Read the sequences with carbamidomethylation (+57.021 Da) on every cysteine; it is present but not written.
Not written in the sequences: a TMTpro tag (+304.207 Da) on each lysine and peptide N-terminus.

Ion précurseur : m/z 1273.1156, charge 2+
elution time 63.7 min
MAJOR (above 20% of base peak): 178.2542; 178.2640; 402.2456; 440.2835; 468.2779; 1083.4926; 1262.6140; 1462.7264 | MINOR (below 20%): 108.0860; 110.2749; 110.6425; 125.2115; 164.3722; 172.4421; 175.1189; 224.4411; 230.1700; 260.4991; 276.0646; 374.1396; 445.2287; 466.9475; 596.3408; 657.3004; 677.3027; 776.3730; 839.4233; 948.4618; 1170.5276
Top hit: YQNEEDSLGGSLATVCDINR, probability 0.99
Mods: only the fixed ones; Molecular formula: C99[13C]7H170N28[15N]2O40S; Monoisotopic mass: 2544.2087 Da; Mass error: +3.1 ppm; Matched intensity: 56%; Protein: 2-methoxy-6-polyprenyl-1,4-benzoquinol methylase, mitochondrial (Coq5, Q9CXI0); Residues: 155-174; Protein's organism: Mus musculus; Stretches of unproven order: N3-E4, E5-D6, G9-L12, A13-T14, C16-D17, I18-N19
What each peak is: 175.1189 y1, 276.0646 internal CD, 402.2456 y3, 440.2835 a1, 468.2779 b1, 596.3408 b2, 677.3027 y5, 776.3730 y6, 839.4233 b4, 948.4618 y8, 1083.4926 b6, 1170.5276 b7, 1262.6140 y12, 1462.7264 y14

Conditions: In terms of species, the sample is from Mus musculus. Sample details: material: heart. The protease used was trypsin. Tandem mass spectra were obtained on Orbitrap Fusion Lumos by means of HCD fragmentation.